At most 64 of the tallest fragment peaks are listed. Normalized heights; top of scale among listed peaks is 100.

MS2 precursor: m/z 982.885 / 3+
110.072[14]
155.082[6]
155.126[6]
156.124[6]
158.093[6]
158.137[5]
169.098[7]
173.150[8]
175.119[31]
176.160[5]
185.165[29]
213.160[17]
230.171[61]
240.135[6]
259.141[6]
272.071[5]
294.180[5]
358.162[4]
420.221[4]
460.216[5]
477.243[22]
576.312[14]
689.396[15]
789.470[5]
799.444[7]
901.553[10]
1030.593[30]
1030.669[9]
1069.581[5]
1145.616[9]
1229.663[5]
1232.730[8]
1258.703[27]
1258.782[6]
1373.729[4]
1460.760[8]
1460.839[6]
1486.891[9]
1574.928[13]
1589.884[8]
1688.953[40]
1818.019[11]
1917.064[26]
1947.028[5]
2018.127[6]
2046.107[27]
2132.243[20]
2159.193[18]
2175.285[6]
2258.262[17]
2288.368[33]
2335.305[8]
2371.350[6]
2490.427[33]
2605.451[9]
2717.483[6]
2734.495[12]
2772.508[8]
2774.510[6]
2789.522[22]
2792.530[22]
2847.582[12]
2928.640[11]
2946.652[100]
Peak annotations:
175.119 → y1
420.221 → y4
477.243 → y5
576.312 → y6
689.396 → y7
901.553 → y9
1030.593 → y10
1145.616 → y11
1258.703 → y12
1373.729 → y13
1460.760 → y14
1818.019 → y15
2175.285 → y16
2288.368 → y17
2490.427 → y19
2605.451 → y20
2734.495 → y21
2847.582 → y22
213.160 → b2
1486.891 → b9
1688.953 → b11
1917.064 → b13
2046.107 → b14
2159.193 → b15
2258.262 → b16
2371.350 → b17
158.093 → y1-NH3
259.141 → y2-NH3
460.216 → y5-NH3
2717.483 → y21-NH3
185.165 → a2
2946.652 → precursor
358.162 → internal LED
230.171 → intact tag
Proposed sequence: VLEDSDLK[TMT6plex]K[TMT6plex]SDIDEIVLVGGSTR - near certain, 99%
PTMs: a TMT 6/10/11-plex tag on K8 and a TMT 6/10/11-plex tag on K9 | Chemical formula: C122[13C]8H222N30[15N]2O44 | Backbone bonds with an ion: 19 of 22 | Taxon: Homo sapiens

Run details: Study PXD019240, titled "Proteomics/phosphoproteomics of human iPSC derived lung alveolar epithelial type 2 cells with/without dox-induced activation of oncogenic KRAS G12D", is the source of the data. Derived from Homo sapiens. The sample: strain: iPSC line with NKX2-1 GFP and SFTPC tdTomato reporters; material: iPSC-derived alveolar epithelial type 2 cells; genotype: doxycycline-inducible KRAS G12D in AAVS1; extract: whole proteome; tmt mix: doxycycline vs vehicle. Proteins were cut into peptides with trypsin. Spectra from Q Exactive HF-X. Charge deconvolution was applied to those fragments whose charge was readable.